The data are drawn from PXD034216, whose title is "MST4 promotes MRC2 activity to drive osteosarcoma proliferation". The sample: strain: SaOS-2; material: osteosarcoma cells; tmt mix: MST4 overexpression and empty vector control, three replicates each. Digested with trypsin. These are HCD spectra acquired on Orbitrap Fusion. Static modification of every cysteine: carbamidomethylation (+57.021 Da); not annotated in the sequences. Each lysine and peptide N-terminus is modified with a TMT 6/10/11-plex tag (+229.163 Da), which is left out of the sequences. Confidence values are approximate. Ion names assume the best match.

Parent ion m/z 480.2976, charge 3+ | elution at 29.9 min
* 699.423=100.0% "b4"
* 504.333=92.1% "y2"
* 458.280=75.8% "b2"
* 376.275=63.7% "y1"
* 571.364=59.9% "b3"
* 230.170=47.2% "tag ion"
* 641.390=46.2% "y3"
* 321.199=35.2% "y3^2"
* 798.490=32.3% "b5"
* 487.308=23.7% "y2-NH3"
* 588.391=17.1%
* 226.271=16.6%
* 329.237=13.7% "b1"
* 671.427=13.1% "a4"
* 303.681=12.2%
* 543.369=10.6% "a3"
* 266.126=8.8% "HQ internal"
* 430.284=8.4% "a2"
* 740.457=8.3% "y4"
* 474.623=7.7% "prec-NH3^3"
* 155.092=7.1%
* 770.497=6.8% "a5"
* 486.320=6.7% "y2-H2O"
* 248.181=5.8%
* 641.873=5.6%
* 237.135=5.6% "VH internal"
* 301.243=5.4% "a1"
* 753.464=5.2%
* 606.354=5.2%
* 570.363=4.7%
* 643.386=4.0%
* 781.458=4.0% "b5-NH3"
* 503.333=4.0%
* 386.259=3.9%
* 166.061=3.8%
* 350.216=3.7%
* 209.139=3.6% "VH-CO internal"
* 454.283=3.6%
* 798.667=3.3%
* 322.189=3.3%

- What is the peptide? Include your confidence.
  {"VEIQVHQK": "near certain"}